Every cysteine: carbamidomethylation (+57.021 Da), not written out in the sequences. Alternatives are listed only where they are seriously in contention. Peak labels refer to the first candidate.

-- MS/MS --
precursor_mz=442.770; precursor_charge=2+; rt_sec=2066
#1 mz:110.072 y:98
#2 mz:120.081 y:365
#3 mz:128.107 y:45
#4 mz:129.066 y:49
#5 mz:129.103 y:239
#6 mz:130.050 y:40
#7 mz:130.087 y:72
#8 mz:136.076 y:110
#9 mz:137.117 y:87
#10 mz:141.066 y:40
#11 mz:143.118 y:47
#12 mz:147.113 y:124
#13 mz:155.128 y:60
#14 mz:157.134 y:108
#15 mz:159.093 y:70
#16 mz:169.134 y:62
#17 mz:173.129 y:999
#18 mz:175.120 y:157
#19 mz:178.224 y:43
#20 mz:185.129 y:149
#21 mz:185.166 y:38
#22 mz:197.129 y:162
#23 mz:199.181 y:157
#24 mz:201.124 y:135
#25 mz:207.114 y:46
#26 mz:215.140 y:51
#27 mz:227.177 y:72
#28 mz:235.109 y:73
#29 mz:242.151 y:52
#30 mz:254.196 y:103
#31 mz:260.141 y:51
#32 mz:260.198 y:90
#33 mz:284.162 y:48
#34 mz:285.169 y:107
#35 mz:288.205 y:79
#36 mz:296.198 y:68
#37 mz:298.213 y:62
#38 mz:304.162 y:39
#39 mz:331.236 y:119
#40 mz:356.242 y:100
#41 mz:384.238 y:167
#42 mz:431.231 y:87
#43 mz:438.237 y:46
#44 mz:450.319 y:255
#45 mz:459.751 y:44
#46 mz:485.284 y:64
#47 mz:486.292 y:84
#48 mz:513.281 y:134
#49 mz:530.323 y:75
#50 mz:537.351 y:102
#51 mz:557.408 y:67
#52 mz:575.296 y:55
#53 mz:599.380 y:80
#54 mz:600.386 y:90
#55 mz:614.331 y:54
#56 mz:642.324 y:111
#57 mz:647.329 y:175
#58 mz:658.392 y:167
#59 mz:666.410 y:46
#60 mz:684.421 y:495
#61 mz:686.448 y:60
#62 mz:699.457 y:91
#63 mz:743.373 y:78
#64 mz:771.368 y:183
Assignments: 120.081 -> immonium F | 137.117 -> y1-H2O | 155.128 -> y1 | 173.129 -> a2 | 201.124 -> b2 | 254.196 -> y2 | 284.162 -> int(SPV) | 296.198 -> int(PVV) | 431.231 -> int(FSPV) | 450.319 -> y4 | 537.351 -> y5 | 666.410 -> y6-H2O | 684.421 -> y6
Shortlist:
1. SIFSPVVK[+8.0142] (0.99)
Modifications: a heavy SILAC label on K8 | Formula: C36[13C]6H69N7[15N]2O11 | Monoisotopic mass: 883.5259 Da | Bond coverage: 5 of 7 | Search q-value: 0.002 | Protein: Myoferlin (MYOF, Q9NZM1) | Protein positions: 1230-1237 | Order not fixed by the main ion series: S1-I2, P5-V6

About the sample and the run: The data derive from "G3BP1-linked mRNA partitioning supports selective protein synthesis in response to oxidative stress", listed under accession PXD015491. The biological source of the sample is Homo sapiens. Digestion protease: trypsin. Instrument: Orbitrap Fusion Lumos (fragmentation by HCD).